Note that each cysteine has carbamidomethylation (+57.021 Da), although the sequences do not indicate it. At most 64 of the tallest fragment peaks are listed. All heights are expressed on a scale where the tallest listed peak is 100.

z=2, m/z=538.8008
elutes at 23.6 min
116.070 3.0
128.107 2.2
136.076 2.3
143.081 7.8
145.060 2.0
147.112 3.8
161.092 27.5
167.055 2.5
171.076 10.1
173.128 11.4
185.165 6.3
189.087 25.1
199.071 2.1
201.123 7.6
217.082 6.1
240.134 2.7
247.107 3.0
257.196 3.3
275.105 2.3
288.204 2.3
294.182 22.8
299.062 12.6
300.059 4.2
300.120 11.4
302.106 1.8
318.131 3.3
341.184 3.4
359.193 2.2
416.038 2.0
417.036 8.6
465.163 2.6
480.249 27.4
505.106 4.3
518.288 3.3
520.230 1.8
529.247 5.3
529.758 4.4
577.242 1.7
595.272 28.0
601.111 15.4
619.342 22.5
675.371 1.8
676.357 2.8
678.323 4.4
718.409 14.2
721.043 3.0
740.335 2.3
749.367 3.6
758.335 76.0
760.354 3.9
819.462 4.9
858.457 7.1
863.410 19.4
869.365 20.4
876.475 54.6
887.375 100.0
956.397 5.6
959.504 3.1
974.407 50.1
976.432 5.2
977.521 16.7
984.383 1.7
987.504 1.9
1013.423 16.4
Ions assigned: y2 at 288.204, y4 at 518.288, y5 at 619.342, y6 at 718.409, y7 at 819.462, y8 at 876.475, y9 at 977.521, b2 at 201.123, b4 at 359.193, y8-H2O at 858.457, y9-H2O at 959.504, b3-H2O at 240.134, b4-H2O at 341.184, a2 at 173.128
Top hit: VTGTVTTELR
Certainty: 0.99
Calculated mass: 1075.5873 Da
Error: -0.3 ppm
Explained intensity: 21%
Cleavages seen: 7 of 9
Precursor neutral mass: 1075.587 Da
Order taken from the database: T7-E8, L9-R10
Probable second peptide in the scan: TSEYDGEFK/2 at m/z 538.23, with y1 at 147.112, b2 at 189.087, y2 at 294.182, b3 at 318.131, y5 at 595.272, y6 at 758.335, y7 at 887.375, y8 at 974.407

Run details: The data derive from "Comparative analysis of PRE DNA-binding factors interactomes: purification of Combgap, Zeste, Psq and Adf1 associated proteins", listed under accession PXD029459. Sampled organism(s): Drosophila melanogaster. Sample details: strain: S2 cells; material: nuclear extract; extract: immunoprecipitation eluate. Proteolytic enzyme: trypsin. These spectra were measured on Orbitrap Fusion Lumos.